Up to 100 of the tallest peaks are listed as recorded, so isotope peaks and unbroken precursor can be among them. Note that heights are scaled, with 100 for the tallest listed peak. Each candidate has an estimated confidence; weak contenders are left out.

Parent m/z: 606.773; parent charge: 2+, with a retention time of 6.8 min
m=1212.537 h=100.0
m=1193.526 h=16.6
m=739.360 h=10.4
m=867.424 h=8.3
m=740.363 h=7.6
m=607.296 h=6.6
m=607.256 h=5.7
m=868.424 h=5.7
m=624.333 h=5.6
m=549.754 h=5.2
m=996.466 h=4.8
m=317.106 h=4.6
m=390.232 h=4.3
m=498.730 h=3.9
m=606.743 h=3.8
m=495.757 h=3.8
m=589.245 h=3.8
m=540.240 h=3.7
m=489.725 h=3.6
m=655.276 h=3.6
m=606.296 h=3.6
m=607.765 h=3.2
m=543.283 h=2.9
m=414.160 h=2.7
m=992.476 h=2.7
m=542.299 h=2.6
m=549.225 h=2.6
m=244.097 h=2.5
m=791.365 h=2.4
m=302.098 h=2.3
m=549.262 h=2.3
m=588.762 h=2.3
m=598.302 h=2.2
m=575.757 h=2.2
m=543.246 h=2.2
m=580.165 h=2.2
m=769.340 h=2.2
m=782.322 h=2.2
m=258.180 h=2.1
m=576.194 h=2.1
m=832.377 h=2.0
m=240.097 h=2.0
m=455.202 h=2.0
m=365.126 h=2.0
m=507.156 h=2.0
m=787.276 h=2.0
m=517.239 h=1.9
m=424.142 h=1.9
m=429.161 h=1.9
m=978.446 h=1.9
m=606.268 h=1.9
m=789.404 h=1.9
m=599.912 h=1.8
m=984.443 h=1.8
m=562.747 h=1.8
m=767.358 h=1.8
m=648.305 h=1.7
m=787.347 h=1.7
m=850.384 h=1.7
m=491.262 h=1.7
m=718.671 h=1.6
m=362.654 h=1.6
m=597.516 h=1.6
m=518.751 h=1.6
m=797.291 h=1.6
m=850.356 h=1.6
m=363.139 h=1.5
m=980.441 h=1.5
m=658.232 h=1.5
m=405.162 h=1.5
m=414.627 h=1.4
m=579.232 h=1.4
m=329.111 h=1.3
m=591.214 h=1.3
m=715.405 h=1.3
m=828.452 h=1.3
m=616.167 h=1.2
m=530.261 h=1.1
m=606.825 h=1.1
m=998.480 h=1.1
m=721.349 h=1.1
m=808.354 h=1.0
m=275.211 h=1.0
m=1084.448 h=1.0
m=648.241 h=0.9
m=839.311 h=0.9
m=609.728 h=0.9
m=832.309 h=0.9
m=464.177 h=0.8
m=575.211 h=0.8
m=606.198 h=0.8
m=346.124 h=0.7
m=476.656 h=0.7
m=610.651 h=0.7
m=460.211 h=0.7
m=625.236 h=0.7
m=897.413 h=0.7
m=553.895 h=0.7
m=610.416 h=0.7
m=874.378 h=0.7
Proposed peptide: DTEQDSFDKK [secure, 99%]
PTMs: none
Calculated mass: 1211.5306 Da
Bond coverage: 7 of 9
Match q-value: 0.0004
Measured neutral mass: 1211.531 Da
Ions assigned: 275.211 = y2, 390.232 = y3, 624.333 = y5, 739.360 = y6, 867.424 = y7, 996.466 = y8, 498.730 = y8++, 549.262 = y9++, 346.124 = b3, 258.180 = y2-NH3, 721.349 = y6-H2O, 850.384 = y7-NH3, 978.446 = y8-H2O, 489.725 = y8-H2O++, 658.232 = b6-H2O, 1212.537 = precursor, 740.363 = y6 13C, 868.424 = y7 13C

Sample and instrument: The material is from Saccharomyces cerevisiae. The sample: strain: BY4741; material: isolated vacuoles; genotype: wild type; time: stationary phase. Digestion enzyme: trypsin.